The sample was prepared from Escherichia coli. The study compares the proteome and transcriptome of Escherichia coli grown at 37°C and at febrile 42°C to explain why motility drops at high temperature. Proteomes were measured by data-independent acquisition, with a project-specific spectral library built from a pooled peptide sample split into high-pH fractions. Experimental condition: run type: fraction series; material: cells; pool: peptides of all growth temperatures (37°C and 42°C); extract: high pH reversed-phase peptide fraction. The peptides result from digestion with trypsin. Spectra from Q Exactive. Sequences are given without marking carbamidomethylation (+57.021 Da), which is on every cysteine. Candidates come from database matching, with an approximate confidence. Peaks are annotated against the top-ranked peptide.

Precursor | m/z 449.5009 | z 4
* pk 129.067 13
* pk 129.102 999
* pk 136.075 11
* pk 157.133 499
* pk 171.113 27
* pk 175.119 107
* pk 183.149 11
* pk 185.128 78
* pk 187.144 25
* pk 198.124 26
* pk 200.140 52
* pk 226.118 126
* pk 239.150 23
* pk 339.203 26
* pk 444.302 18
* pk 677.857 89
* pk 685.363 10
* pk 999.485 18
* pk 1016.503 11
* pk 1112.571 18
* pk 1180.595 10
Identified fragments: 175.12: y(1), 444.30: y(3), 1016.50: y(8), 677.86: y(11)(2+), 185.13: b(2), 685.36: y(5)-NH3, 999.49: y(8)-NH3, 1112.57: y(9)-NH3, 157.13: a(2), 339.20: int(PQI)
Interpretation: ALGAKPQINAEEEIRR - high, 90%
Mods: none
Calculated monoisotopic mass: 1793.9748 Da
Precursor error: -0.2 ppm
Share of listed intensity explained: 40%
Backbone bonds with an ion: 5 of 15
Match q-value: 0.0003
Protein: NH(3)-dependent NAD(+) synthetase (nadE, Q8XDZ9)
Residues: 10-25
Organism: Escherichia coli
Neutral mass: 1793.974 Da